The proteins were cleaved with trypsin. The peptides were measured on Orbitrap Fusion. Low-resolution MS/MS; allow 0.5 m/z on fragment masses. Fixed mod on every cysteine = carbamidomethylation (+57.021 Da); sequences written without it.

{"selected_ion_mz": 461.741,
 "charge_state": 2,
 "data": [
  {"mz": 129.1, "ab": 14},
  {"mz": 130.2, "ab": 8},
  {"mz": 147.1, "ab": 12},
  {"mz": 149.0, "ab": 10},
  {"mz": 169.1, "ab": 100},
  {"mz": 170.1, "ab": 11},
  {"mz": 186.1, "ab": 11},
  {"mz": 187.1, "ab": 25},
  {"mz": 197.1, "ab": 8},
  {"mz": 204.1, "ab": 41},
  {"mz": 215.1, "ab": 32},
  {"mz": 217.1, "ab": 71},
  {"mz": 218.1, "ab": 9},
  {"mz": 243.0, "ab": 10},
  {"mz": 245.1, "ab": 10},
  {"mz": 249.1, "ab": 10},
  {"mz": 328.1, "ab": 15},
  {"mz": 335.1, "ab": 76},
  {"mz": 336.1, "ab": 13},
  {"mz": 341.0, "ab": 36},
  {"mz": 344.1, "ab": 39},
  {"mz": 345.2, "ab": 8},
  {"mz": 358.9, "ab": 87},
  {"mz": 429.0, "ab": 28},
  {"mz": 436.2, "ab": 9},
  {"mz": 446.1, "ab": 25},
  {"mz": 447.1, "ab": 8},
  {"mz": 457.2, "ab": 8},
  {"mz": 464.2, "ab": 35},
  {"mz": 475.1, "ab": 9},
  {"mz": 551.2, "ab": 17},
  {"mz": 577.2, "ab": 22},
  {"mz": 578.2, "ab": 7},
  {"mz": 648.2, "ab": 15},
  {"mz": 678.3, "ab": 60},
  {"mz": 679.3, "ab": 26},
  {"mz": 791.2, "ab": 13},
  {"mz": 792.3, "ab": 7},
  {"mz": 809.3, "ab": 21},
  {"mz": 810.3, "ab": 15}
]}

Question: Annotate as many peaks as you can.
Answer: y1 147.1, y2 204.1, y3 335.1, y4 464.2, y5 577.2, y6 678.3, y7 809.3, b2 245.1, y1-18 129.1, y2-18 186.1, y2-17 187.1, y4-18 446.1, b3-18 328.1, a2 217.1, y5 isotope 578.2, y6 isotope 679.3

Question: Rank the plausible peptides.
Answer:
#1 IMTLEMGK: 99%

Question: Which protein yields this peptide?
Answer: Aldehyde dehydrogenase (Tery_1926, Q113Z3), residues 68 to 75.

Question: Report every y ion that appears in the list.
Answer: y1, y2, y3, y4, y5, y6 and y7.

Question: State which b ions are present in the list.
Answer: b2.

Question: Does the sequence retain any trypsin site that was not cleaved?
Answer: No missed cleavages.